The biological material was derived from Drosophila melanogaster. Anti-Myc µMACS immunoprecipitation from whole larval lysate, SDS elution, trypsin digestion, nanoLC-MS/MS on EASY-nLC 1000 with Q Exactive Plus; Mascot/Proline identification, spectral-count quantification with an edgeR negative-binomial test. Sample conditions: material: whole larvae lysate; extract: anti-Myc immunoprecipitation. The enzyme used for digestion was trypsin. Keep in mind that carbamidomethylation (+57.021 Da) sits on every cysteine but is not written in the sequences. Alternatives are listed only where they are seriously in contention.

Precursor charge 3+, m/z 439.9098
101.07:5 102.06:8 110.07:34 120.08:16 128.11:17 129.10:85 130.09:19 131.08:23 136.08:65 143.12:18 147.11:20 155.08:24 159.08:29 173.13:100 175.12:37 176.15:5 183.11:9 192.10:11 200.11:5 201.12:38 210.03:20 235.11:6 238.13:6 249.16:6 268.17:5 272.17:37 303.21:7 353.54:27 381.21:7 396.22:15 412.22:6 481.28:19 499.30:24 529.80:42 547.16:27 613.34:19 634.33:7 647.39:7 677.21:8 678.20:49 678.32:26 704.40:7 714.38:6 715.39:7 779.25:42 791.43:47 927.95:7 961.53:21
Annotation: 175.12 is y1, 303.21 is y2, 647.39 is y6, 704.40 is y7, 791.43 is y8, 396.22 is y8^2, 961.53 is y10, 481.28 is y10^2, 529.80 is y11^2, 353.54 is y11^3, 159.08 is b2, 272.17 is y5-NH3^2, 131.08 is a2, 268.17 is int PGI, 412.22 is int PGISG
Proposed peptides:
#1 SATPGISGSSAVKR (99%)
Mass error: +2.1 ppm
Matched intensity: 31%
Cleavages seen: 8 of 13
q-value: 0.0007
From protein: Lamin-C (LamC, Q03427)
Position in protein: 441-454
Protein's organism: Drosophila melanogaster
Precursor neutral mass: 1316.708 Da
Order taken from the database: S1-A2, G5-I6, S9-V12